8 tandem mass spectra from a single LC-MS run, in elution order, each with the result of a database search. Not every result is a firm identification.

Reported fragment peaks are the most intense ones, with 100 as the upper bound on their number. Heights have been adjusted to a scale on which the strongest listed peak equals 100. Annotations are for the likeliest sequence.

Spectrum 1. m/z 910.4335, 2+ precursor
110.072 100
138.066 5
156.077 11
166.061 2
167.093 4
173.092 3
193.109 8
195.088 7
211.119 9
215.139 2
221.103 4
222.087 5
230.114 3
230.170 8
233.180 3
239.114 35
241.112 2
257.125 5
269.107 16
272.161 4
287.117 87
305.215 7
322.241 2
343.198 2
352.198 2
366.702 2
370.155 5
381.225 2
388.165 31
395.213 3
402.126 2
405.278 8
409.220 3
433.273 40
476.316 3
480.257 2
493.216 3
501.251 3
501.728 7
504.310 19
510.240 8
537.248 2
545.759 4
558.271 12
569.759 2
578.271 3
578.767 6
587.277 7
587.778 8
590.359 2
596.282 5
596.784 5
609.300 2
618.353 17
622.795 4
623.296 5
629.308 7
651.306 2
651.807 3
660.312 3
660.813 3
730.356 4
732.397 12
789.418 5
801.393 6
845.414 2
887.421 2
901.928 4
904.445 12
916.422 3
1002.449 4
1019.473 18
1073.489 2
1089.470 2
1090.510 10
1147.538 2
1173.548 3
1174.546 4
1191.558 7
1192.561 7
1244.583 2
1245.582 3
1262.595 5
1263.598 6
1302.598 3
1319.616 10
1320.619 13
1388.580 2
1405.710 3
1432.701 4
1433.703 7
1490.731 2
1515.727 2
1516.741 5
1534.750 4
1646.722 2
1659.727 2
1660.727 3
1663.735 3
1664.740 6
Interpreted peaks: 287.117 y2 +HM | 388.165 y3 +T | 501.251 y4 +L | 558.271 y5 +G | 629.308 y6 +A | 730.356 y7 +T | 801.393 y8 +A | 916.422 y9 +D | 433.273 b1 +[TMTpro]-Q | 504.310 b2 +A | 618.353 b3 +N | 732.397 b4 +N | 789.418 b5 +G | 904.445 b6 +D | 1019.473 b7 +D | 1090.510 b8 +A | 1191.558 b9 +T | 1262.595 b10 +A | 1319.616 b11 +G | 1432.701 b12 +L | 269.107 y2-H2O | 370.155 y3-H2O | 887.421 b6-NH3 | 1002.449 b7-NH3 | 1073.489 b8-NH3 | 1173.548 b9-H2O | 1244.583 b10-H2O | 1302.598 b11-NH3 | 1515.727 b13-H2O | 405.278 a1 | 476.316 a2 | 590.359 a3 | 901.928 parent-NH3++ | 173.092 internal AT | 211.119 internal TH-CO | 215.139 internal LT | 221.103 internal TH-H2O | 230.114 internal TAG | 239.114 internal TH | 272.161 internal GLT | 343.198 internal TAGL | 352.198 internal LTH | 402.126 internal NGDD | 409.220 internal GLTH | 110.072 immonium H | 305.215 whole tag | 1174.546 b9-H2O iso1 | 1192.561 b9 iso1 | 1245.582 b10-H2O iso1 | 1263.598 b10 iso1 | 1320.619 b11 iso1
Top candidate: [TMTpro]-QANNGDDATAGLTHM
Est. probability: 99%

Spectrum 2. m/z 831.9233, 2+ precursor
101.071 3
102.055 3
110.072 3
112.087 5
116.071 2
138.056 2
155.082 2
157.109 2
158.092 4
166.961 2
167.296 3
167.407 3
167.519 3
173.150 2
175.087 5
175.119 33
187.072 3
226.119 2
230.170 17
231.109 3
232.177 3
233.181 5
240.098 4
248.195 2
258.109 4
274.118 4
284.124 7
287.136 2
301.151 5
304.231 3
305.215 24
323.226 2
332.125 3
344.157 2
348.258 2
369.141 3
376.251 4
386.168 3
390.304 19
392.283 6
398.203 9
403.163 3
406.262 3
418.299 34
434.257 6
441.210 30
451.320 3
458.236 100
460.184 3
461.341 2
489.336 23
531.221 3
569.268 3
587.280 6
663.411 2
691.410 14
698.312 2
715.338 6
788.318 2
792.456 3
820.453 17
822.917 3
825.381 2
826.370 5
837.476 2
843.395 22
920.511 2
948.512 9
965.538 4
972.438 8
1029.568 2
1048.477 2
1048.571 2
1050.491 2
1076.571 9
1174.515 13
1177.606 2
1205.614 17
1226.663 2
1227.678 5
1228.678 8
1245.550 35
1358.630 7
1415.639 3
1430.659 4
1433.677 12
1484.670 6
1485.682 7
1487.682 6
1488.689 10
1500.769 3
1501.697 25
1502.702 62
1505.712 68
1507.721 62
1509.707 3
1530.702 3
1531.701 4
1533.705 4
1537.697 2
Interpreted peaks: 175.119 y1 +R | 458.236 y4 +PGE | 587.280 y5 +E | 715.338 y6 +Q | 843.395 y7 +Q | 972.438 y8 +E | 1174.515 y9 +W[Oxidation] | 1245.550 y10 +A | 418.299 b1 +[TMTpro]-L | 489.336 b2 +A | 691.410 b3 +W[Oxidation] | 820.453 b4 +E | 948.512 b5 +Q | 1076.571 b6 +Q | 1205.614 b7 +E | 157.109 y1-H2O | 158.092 y1-NH3 | 287.136 y2-NH3 | 344.157 y3-NH3 | 441.210 y4-NH3 | 569.268 y5-H2O | 698.312 y6-NH3 | 825.381 y7-H2O | 826.370 y7-NH3 | 390.304 a1 | 461.341 a2 | 663.411 a3 | 792.456 a4 | 920.511 a5 | 1048.571 a6 | 822.917 parent-H2O++ | 155.082 internal PG | 187.072 internal GE | 240.098 internal EQ-H2O | 258.109 internal EQ | 274.118 internal AW[Oxidation] | 284.124 internal EPG | 332.125 internal W[Oxidation]E | 386.168 internal EQQ | 403.163 internal AW[Oxidation]E | 460.184 internal W[Oxidation]EQ | 531.221 internal AW[Oxidation]EQ | 101.071 immonium Q | 102.055 immonium E | 112.087 immonium R-NH3 | 305.215 whole tag
Top candidate: [TMTpro]-LAW[Oxidation]EQQEPGER
Est. probability: 90%

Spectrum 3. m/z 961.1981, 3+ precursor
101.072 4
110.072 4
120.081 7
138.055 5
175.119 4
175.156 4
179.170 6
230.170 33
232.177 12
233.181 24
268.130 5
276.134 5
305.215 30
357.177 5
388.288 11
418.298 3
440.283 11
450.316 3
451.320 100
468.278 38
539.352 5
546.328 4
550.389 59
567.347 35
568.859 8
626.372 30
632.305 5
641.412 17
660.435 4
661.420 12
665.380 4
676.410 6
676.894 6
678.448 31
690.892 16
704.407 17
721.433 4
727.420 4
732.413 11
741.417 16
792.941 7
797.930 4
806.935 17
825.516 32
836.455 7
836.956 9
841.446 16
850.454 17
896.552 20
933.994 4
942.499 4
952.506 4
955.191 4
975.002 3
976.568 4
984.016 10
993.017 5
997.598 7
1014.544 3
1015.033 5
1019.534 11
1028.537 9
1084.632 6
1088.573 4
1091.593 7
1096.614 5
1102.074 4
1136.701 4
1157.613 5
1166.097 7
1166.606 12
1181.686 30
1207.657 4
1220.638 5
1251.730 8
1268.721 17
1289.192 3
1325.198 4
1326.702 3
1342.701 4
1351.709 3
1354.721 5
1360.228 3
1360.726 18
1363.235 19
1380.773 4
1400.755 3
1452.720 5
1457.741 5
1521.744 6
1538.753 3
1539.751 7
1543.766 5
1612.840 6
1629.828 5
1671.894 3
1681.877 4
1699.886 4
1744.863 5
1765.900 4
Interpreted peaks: 451.320 y1 +K[TMTpro] | 550.389 y2 +V | 678.448 y3 +Q | 825.516 y4 +F | 896.552 y5 +A | 997.598 y6 +T | 1084.632 y7 +S | 1181.686 y8 +P | 1268.721 y9 +S | 1629.828 y12 +ETM | 1744.863 y13 +D | 1157.613 y15++ +HK[TMTpro] | 468.278 b1 +[TMTpro]-Y | 567.347 b2 +V | 704.407 b3 +H | 1136.701 b4 +K[TMTpro] | 568.859 b4++ | 1251.730 b5 +D | 626.372 b5++ | 1380.773 b6 +E | 690.892 b6++ | 741.417 b7++ +T | 806.935 b8++ +M | 1699.886 b9 +S | 850.454 b9++ | 942.499 b11++ +PS | 993.017 b12++ +T | 1028.537 b13++ +A | 1102.074 b14++ +F | 1166.097 b15++ +Q | 660.435 y3-H2O | 661.420 y3-NH3 | 732.413 b7-H2O++ | 797.930 b8-H2O++ | 1681.877 b9-H2O | 841.446 b9-H2O++ | 933.994 b11-NH3++ | 984.016 b12-H2O++ | 1019.534 b13-H2O++ | 440.283 a1 | 539.352 a2 | 676.410 a3 | 1671.894 a9 | 955.191 parent-NH3+++ | 276.134 internal FQ | 357.177 internal PSTA | 632.305 internal PSTAFQ | 101.072 immonium Q | 110.072 immonium H | 120.081 immonium F | 305.215 whole tag | 1166.606 b15++ iso1
Top candidate: [TMTpro]-YVHK[TMTpro]DETMSPSTAFQVK[TMTpro] isolated at M+1
Est. probability: 99%

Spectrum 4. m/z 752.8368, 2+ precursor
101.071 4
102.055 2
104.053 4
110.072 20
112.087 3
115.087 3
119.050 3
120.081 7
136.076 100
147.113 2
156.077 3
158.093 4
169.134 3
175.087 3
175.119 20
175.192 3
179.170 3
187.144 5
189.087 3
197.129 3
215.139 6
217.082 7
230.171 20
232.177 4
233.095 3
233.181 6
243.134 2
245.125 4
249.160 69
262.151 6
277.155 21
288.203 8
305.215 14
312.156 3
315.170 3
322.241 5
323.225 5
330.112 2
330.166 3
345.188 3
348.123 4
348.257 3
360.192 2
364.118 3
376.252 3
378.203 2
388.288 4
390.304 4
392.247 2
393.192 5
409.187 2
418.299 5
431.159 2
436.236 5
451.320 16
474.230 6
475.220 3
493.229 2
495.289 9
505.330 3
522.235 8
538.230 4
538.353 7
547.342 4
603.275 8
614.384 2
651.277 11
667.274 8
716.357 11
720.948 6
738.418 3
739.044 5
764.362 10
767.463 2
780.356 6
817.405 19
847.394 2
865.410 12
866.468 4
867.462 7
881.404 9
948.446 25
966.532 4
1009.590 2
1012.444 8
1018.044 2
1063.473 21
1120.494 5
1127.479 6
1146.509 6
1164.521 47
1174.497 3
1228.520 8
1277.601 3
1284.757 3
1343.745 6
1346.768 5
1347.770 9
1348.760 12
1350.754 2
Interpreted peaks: 175.119 y1 +R | 262.151 y2 +S | 393.192 y3 +M | 522.235 y4 +E | 651.277 y5 +E | 764.362 y6 +L | 865.410 y7 +T | 1012.444 y8 +M[Oxidation] | 1127.479 y9 +D | 1228.520 y10 +T | 277.155 b2 +YL | 378.203 b3 +T | 493.229 b4 +D | 158.093 y1-NH3 | 245.125 y2-NH3 | 847.394 y7-H2O | 948.446 y8-CH4SO | 1063.473 y9-CH4SO | 1164.521 y10-CH4SO | 1277.601 y11-CH4SO | 360.192 b3-H2O | 475.220 b4-H2O | 249.160 a2 | 312.156 internal LTD-H2O | 330.112 internal EMS-H2O | 330.166 internal LTD | 348.123 internal EMS | 364.118 internal TDM[Oxidation] | 102.055 immonium E | 104.053 immonium M | 112.087 immonium R-NH3 | 136.076 immonium Y
Top candidate: YLTDM[Oxidation]TLEEMSR
Est. probability: 50%
Runners-up: YLTDM[Oxidation]TIEEMSR, 15%; YITDM[Oxidation]TLEEMSR, 15%; YITDM[Oxidation]TIEEMSR, 15%
These differ only by I and L, which have the same mass.

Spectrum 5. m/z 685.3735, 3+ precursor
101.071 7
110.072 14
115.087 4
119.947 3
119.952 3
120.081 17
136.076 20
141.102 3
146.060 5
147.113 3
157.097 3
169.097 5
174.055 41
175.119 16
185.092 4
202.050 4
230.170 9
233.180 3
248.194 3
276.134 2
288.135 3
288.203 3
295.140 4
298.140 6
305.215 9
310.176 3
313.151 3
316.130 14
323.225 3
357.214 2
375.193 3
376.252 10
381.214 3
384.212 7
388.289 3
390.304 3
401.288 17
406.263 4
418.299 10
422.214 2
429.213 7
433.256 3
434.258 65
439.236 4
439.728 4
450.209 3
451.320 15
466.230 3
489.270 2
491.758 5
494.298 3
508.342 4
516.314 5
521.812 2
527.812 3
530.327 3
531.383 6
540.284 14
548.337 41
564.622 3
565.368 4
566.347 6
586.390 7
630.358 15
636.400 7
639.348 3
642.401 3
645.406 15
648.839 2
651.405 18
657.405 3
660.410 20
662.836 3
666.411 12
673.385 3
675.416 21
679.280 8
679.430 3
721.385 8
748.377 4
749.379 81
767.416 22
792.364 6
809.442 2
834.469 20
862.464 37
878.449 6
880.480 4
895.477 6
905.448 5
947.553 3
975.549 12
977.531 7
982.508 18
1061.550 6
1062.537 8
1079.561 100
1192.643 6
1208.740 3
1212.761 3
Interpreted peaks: 175.119 y1 +R | 288.203 y2 +I | 401.288 y3 +I | 516.314 y4 +D | 630.358 y5 +N | 767.416 y6 +H | 384.212 y6++ | 895.477 y7 +Q | 982.508 y8 +S | 491.758 y8++ | 1079.561 y9 +P | 540.284 y9++ | 1192.643 y10 +L | 434.258 b1 +[TMTpro]-E | 749.379 b3 +PW[Dioxidation] | 862.464 b4 +L | 975.549 b5 +L | 878.449 y7-NH3 | 439.236 y7-H2O++ | 439.728 y7-NH3++ | 1061.550 y9-H2O | 1062.537 y9-NH3 | 406.263 a1 | 721.385 a3 | 834.469 a4 | 947.553 a5 | 157.097 internal PS-CO | 185.092 internal PS | 288.135 internal PW[Dioxidation]-CO | 295.140 internal PSQ-H2O | 313.151 internal PSQ | 316.130 internal PW[Dioxidation] | 429.213 internal PW[Dioxidation]L | 450.209 internal PSQH | 639.348 internal PW[Dioxidation]LLP | 679.280 internal PSQHND | 101.071 immonium Q | 110.072 immonium H | 305.215 whole tag
Top candidate: [TMTpro]-EPW[Dioxidation]LLPSQHNDIIR
Est. probability: 90%

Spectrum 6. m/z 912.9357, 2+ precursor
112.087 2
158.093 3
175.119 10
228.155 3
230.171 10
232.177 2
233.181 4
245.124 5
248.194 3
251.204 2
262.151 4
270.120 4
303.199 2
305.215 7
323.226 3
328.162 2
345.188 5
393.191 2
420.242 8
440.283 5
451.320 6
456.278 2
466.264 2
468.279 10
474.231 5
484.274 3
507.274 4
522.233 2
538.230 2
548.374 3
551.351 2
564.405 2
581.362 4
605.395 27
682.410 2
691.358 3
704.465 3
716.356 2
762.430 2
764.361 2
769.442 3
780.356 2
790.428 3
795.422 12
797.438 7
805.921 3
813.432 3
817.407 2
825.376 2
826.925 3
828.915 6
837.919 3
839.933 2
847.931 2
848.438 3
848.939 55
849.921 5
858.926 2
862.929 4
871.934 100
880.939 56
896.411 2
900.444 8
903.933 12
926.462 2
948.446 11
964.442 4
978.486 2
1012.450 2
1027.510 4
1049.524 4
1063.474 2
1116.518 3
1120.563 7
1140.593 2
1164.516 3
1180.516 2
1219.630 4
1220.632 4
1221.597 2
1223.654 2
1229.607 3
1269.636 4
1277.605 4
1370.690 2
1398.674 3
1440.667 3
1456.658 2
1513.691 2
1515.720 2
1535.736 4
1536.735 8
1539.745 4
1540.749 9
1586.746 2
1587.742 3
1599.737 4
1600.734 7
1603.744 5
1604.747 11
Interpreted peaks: 175.119 y1 +R | 262.151 y2 +S | 393.191 y3 +M | 522.233 y4 +E | 764.361 y6 +LE | 1012.450 y8 +M[Oxidation]T | 468.279 b1 +[TMTpro]-Y | 158.093 y1-NH3 | 245.124 y2-NH3 | 948.446 y8-CH4SO | 1063.474 y9-CH4SO | 1164.516 y10-CH4SO | 440.283 a1 | 112.087 immonium R-NH3 | 305.215 whole tag
Top candidate: [TMTpro]-YQTDM[Oxidation]TLEEMSR isolated at M+1
Est. probability: 70%
Runners-up: other, 30%

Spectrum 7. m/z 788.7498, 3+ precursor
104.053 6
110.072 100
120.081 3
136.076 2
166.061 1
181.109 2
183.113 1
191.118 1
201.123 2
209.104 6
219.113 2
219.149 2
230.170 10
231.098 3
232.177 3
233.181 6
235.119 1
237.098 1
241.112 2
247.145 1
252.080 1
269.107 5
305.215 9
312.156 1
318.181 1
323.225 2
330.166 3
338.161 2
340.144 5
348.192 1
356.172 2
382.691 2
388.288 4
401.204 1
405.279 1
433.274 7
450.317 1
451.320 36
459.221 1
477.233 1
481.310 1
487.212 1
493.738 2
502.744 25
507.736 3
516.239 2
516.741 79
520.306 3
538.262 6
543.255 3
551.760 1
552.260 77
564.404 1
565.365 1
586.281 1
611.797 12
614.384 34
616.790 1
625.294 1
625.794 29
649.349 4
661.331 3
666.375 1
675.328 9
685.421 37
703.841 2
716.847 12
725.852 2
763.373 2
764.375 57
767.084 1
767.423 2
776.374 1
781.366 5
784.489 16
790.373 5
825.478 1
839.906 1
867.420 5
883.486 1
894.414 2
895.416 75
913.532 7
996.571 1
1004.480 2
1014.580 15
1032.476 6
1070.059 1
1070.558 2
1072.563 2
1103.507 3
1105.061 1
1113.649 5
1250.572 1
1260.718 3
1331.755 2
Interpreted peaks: 451.320 y1 +K[TMTpro] | 614.384 y2 +Y | 685.421 y3 +A | 784.489 y4 +V | 913.532 y5 +E | 1014.580 y6 +T | 1113.649 y7 +V | 1260.718 y8 +F | 1331.755 y9 +A | 666.375 y9++ | 433.274 b1 +[TMTpro]-Q | 520.306 b2 +S | 649.349 b3 +E | 764.375 b4 +D | 895.416 b5 +M | 1032.476 b6 +H | 516.741 b6++ | 1103.507 b7 +A | 552.260 b7++ | 1250.572 b8 +F | 625.794 b8++ | 675.328 b9++ +V | 725.852 b10++ +T | 790.373 b11++ +E | 839.906 b12++ +V | 996.571 y6-H2O | 507.736 b6-H2O++ | 543.255 b7-H2O++ | 616.790 b8-H2O++ | 716.847 b10-H2O++ | 781.366 b11-H2O++ | 405.279 a1 | 867.420 a5 | 1004.480 a6 | 181.109 internal HA-CO | 183.113 internal VT-H2O | 191.118 internal AF-CO | 201.123 internal VT | 209.104 internal HA | 219.113 internal AF | 219.149 internal FV-CO | 231.098 internal TE | 241.112 internal MH-CO | 247.145 internal FV | 269.107 internal MH | 312.156 internal VTE-H2O | 318.181 internal AFV | 330.166 internal VTE | 340.144 internal MHA | 348.192 internal FVT | 356.172 internal HAF | 401.204 internal TEVA | 477.233 internal FVTE | 487.212 internal MHAF | 104.053 immonium M | 110.072 immonium H | 120.081 immonium F | 136.076 immonium Y | 305.215 whole tag
Top candidate: [TMTpro]-QSEDMHAFVTEVAYK[TMTpro] isolated at M+1
Est. probability: 99%

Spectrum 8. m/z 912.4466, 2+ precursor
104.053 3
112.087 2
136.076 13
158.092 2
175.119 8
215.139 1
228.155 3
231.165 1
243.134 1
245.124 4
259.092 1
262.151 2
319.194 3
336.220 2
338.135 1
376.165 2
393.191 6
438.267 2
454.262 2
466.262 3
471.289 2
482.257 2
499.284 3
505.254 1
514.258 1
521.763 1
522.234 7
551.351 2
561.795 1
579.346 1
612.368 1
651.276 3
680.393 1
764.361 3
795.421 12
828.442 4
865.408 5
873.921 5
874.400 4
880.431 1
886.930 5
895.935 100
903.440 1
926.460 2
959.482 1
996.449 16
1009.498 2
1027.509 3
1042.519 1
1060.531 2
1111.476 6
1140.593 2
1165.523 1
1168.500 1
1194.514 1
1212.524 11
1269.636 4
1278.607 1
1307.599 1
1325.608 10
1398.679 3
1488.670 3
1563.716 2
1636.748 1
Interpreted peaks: 175.119 y1 +R | 262.151 y2 +S | 393.191 y3 +M | 522.234 y4 +E | 651.276 y5 +E | 764.361 y6 +L | 865.408 y7 +T | 996.449 y8 +M | 158.092 y1-NH3 | 245.124 y2-NH3 | 376.165 y3-NH3 | 104.053 immonium M | 112.087 immonium R-NH3 | 136.076 immonium Y
Top candidate: [TMTpro]-YQTEMTLEEMSR isolated at M+2
Est. probability: 95%

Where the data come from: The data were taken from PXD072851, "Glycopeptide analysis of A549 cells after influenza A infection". Host proteins cross-linked to influenza A haemagglutinin were knocked down by siRNA in A549 cells, and the effect on the host proteome and on haemagglutinin glycosylation after infection was measured. Full proteome and glycopeptide-enriched samples were TMT-labelled, pooled and pre-fractionated before LC-MS/MS; these runs are full-proteome fractions of one TMT set. Recorded for this sample: organism: Homo sapiens; influenza A virus; strain: A549; material: cells; fraction: F14. Digest: trypsin. Fragmentation by HCD.